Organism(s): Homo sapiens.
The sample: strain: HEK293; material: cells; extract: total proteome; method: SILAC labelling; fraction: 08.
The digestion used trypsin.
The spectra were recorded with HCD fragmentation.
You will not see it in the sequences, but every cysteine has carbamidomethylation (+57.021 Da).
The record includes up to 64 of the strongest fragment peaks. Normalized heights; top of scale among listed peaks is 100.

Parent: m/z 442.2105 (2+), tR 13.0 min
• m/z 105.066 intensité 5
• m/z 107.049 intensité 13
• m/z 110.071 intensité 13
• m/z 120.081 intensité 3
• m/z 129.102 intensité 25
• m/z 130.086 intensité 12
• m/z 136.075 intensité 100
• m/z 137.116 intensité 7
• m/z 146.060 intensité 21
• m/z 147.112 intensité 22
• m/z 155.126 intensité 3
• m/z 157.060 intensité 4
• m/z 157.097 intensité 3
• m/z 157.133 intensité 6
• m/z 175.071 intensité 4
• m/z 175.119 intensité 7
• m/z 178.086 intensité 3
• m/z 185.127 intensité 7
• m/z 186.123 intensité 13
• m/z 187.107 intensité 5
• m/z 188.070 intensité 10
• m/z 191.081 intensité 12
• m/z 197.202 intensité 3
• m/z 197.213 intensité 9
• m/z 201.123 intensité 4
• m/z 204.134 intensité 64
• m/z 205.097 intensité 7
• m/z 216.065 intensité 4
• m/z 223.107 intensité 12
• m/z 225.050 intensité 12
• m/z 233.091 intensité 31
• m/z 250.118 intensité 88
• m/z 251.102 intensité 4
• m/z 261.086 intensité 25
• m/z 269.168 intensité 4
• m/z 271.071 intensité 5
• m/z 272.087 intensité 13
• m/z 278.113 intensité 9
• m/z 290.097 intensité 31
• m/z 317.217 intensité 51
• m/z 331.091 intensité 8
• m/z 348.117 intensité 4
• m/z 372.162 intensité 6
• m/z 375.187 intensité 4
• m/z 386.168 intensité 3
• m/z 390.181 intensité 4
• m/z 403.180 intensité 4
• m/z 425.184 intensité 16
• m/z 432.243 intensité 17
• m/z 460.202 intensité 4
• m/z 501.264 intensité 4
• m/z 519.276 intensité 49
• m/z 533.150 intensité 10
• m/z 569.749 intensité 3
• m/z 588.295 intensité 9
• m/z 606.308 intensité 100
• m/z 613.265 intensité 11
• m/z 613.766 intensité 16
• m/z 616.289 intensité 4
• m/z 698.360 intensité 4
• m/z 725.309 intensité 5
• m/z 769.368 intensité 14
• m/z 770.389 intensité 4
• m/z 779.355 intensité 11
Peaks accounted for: y1 at 147.112; y2 at 204.134; y3 at 317.217; y4 at 432.243; y5 at 519.276; y6 at 606.308; y7 at 769.368; b2 at 278.113; y1-H2O at 129.102; y1-NH3 at 130.086; y2-H2O at 186.123; y2-NH3 at 187.107; y5-H2O at 501.264; y6-H2O at 588.295; b2-NH3 at 261.086; b3-NH3 at 348.117; a2 at 250.118; internal SS-H2O at 157.060; internal SS at 175.071; internal YS-CO at 223.107; internal YS-H2O at 233.091; internal YS at 251.102; internal SSD-H2O at 272.087; internal SSD at 290.097; internal SSDL at 403.180; imm. Y at 136.075
Best hit: NYSSDLGK (near certain)
Modifications: none | Chemical formula: C37H58N10O15 | Intensity explained: 72% | Source protein: Protein timeless homolog (TIMELESS, Q9UNS1) | Position in protein: 306-313 | Organism: Homo sapiens | Measured neutral mass: 882.406 Da | Order taken from the database: none